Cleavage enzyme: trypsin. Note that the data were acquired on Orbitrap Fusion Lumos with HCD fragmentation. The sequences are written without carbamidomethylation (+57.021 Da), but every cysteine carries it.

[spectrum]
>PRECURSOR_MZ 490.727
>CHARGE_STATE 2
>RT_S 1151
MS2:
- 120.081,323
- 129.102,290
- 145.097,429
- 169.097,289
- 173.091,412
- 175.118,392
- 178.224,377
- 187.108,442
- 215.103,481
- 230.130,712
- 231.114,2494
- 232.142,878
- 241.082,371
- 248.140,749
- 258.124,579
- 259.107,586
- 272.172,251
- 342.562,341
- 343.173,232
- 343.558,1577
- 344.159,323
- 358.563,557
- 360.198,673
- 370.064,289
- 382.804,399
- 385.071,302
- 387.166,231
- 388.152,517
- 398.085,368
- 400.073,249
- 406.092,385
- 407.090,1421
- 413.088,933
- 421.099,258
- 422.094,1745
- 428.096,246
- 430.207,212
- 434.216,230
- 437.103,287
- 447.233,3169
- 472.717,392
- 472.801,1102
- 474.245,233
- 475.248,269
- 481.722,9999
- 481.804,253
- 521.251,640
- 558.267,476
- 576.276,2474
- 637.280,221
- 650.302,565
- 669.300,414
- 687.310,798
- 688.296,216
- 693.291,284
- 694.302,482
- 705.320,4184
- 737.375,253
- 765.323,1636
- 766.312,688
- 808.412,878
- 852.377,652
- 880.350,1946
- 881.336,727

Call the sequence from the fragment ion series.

With a charge of 2+, the precursor at m/z 490.727 amounts to 979.439 Da as a neutral molecule.

y series, C-terminal residue first, counted from water plus a proton (19.018):
y1 175.118: +156.100 = R
y2 232.142: +57.024 = G
y3 360.198: +128.056 = Q
y4 447.233: +87.035 = S
y5 576.276: +129.043 = E
y6 705.320: +129.044 = E
Gap from the last y ion to MH+: 275.13 = possibly F + Q, or K + M(+15.99)

These steps get as far as [gap 275.13]EESQGR, leaving the gaps open.

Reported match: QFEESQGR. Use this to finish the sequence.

QF weighs 275.127, for the gap of 275.13.
The whole peptide comes to 979.436 Da, against 979.439 measured.

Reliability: very strong, 99%
Marked peaks: 120.081 is immonium F | 175.118 is y1+ | 232.142 is y2+ | 248.140 is a2+ | 258.124 is b2-H2O+ | 259.107 is b2-NH3+ | 343.173 is y3-NH3+ | 344.159 is y6-H2O++ | 360.198 is y3+ | 387.166 is b3-H2O+ | 388.152 is b3-NH3+ | 430.207 is y4-NH3+ | 447.233 is y4+ | 481.722 is parent-H2O++ | 558.267 is y5-H2O+ | 576.276 is y5+ | 687.310 is y6-H2O+ | 688.296 is y6-NH3+ | 705.320 is y6+